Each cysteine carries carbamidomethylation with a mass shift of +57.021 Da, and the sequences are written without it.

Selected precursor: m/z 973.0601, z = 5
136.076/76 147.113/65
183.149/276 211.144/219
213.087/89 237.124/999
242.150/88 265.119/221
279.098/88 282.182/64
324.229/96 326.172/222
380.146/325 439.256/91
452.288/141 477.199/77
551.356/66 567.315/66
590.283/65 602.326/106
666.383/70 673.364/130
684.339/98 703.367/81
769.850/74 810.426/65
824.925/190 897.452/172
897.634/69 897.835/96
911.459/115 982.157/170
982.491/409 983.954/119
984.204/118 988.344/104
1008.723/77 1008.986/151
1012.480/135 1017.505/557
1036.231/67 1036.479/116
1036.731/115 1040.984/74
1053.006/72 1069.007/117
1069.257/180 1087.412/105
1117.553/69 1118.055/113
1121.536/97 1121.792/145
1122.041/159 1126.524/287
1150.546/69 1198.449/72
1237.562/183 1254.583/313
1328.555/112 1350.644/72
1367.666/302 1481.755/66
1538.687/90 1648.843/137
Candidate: no peptide assigned
Neutral mass: 4860.264 Da

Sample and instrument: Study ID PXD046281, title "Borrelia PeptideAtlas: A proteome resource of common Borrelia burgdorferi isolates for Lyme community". Sampled organism(s): Borreliella burgdorferi. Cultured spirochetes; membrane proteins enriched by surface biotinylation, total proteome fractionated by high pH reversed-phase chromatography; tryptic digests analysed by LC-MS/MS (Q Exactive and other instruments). Recorded for this sample: run type: fraction series; strain: B31-5A4; extract: total proteome, high pH reversed-phase fractionation; fraction: fraction 1.